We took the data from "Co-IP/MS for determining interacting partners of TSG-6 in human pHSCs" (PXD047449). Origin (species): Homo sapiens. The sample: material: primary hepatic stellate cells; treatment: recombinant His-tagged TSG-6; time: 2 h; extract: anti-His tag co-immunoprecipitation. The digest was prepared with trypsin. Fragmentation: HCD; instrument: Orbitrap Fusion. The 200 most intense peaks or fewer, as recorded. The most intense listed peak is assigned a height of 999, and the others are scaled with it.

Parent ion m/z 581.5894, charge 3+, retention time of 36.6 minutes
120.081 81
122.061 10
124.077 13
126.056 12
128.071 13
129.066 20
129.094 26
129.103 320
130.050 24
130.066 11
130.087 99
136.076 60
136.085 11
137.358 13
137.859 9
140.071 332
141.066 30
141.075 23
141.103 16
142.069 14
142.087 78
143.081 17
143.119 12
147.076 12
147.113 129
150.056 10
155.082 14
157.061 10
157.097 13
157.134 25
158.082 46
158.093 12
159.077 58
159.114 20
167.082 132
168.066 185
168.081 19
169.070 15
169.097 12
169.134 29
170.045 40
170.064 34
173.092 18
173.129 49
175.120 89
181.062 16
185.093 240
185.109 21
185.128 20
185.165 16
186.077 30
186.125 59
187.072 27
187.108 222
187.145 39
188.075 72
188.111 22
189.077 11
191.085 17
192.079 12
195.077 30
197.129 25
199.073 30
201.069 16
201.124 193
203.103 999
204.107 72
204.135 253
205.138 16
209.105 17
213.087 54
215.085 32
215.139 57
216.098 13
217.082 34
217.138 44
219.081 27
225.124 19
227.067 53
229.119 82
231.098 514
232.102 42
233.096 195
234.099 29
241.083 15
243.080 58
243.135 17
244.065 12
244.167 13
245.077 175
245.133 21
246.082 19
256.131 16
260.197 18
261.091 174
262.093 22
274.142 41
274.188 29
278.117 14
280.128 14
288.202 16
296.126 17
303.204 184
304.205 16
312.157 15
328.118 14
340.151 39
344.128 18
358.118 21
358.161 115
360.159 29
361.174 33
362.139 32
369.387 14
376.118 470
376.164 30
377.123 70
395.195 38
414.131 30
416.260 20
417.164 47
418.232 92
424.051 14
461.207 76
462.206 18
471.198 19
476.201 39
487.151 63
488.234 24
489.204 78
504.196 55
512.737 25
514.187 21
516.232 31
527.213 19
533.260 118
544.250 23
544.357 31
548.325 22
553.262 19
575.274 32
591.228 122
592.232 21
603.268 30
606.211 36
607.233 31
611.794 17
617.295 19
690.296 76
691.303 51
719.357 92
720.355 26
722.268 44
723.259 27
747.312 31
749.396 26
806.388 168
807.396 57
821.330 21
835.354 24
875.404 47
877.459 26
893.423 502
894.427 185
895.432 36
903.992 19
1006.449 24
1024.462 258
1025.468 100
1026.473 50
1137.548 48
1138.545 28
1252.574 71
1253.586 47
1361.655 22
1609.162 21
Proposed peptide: TEMEDLMSSK[+58.0055]DDVGK
P(correct): 75%
Peaks accounted for:
  129.103 y(1)-H2O
  130.087 y(1)-NH3
  147.113 y(1)
  157.097 int(VG)
  186.125 y(2)-H2O
  187.108 y(2)-NH3
  188.111 y(2)-NH3 13C
  191.085 int(MS-CO)
  201.069 int(MS-H2O)
  201.124 int(DL-CO)
  203.103 a(2)
  204.107 a(2) 13C
  204.135 y(2)
  205.138 y(2) 13C
  213.087 b(2)-H2O
  217.082 int(ED-CO)
  217.138 int(LM-CO)
  219.081 int(MS)
  227.067 int(ED-H2O)
  229.119 int(DL)
  231.098 b(2)
  232.102 b(2) 13C
  233.096 int(EM-CO)
  234.099 int(EM-CO) 13C
  243.080 int(EM-H2O)
  245.077 int(ED)
  245.133 int(LM)
  246.082 int(ED) 13C
  256.131 int(SK[+58.0055]-H2O)
  261.091 int(EM)
  262.093 int(EM) 13C
  274.142 int(SK[+58.0055])
  303.204 y(3)
  304.205 y(3) 13C
  340.151 int(EDL-H2O)
  344.128 b(3)-H2O
  358.161 int(EDL)
  360.159 int(DLM)
  361.174 int(SSK[+58.0055])
  362.139 b(3)
  376.118 int(MED)
  377.123 int(MED) 13C
  417.164 int(K[+58.0055]DD)
  418.232 y(4)
  476.201 int(SSK[+58.0055]D)
  489.204 int(MEDL)
  504.196 int(SK[+58.0055]DD)
  512.737 y(9)++
  516.232 y(5)-NH3
  533.260 y(5)
  606.211 b(5)
  719.357 y(6)
  720.355 y(6) 13C
  806.388 y(7)
  807.396 y(7) 13C
  893.423 y(8)
  894.427 y(8) 13C
  895.432 y(8) 13C2
  1006.449 y(9)-H2O
  1024.462 y(9)
  1025.468 y(9) 13C
  1026.473 y(9) 13C2
  1137.548 y(10)
  1138.545 y(10) 13C
  1252.574 y(11)
  1253.586 y(11) 13C